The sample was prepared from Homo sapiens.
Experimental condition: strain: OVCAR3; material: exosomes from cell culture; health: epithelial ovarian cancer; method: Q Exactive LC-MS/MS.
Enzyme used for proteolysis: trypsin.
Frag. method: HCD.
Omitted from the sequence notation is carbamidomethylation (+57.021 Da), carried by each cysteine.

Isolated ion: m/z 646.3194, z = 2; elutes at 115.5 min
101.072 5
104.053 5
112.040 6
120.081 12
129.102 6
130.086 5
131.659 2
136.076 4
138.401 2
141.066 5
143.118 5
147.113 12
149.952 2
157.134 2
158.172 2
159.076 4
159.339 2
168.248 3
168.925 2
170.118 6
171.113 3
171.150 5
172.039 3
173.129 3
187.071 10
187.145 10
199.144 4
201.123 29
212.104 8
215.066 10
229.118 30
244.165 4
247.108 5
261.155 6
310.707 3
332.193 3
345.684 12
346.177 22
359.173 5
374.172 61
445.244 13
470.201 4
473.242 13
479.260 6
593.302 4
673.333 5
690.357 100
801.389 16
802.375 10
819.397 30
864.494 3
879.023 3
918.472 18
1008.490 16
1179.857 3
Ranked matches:
#1 [Gln->pyro-Glu]-QYVVEPNFANK (99%)
Molecular formula: C60H86N14O18 | Theoretical neutral mass: 1290.6245 Da | Mass error: -0.2 ppm | Cleavages seen: 9 of 10 | From protein: Vitrin (VIT, Q6UXI7) | Protein positions: 438-448 | Species: Homo sapiens
Fragment matches:
101.072: Imm-Q
112.040: b_1
120.081: Imm-F
129.102: y_1-H2O
130.086: y_1-NH3
136.076: Imm-Y
147.113: y_1
171.150: int(VV-CO)
199.144: int(VV)
201.123: int(VE-CO)
212.104: int(PN)
229.118: int(VE)
247.108: a_2
261.155: y_2
332.193: y_3
345.684: y_6^2+
346.177: a_3
359.173: int(PNF)
374.172: b_3
445.244: a_4
473.242: b_4
479.260: y_4
593.302: y_5
673.333: y_6-NH3
690.357: y_6
801.389: y_7-H2O
802.375: y_7-NH3
819.397: y_7
918.472: y_8